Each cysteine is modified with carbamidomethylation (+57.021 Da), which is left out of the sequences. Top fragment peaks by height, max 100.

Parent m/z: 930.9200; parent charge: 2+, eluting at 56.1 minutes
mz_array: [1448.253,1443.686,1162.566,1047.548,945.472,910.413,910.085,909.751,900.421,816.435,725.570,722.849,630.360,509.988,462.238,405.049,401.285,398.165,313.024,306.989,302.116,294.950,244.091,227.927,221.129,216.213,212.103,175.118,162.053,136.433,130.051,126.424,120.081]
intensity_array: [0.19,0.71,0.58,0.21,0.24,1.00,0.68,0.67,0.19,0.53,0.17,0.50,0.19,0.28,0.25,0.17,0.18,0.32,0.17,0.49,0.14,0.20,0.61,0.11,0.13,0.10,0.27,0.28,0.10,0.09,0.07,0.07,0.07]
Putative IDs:
- (carb)-MQDPNADTEWNDILR (90%)
Modified residues: carbamylation on the N-terminus
Backbone bonds with an ion: 6 of 14
From protein: Phosducin-like protein 3 (PDCL3, Q9H2J4)
Location: 1-15
Neutral mass: 1859.825 Da
Order taken from the database: M1-D3, P4-T8, N11-D12
Matched peaks: 175.118 -> y1, 398.165 -> internal-DPNA, 401.285 -> y3, 630.360 -> y5, 816.435 -> y6, 945.472 -> y7, 1443.686 -> y12

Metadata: The sample material stems from Homo sapiens. Digestion of the proteins employed trypsin. Which fragmentation method? HCD.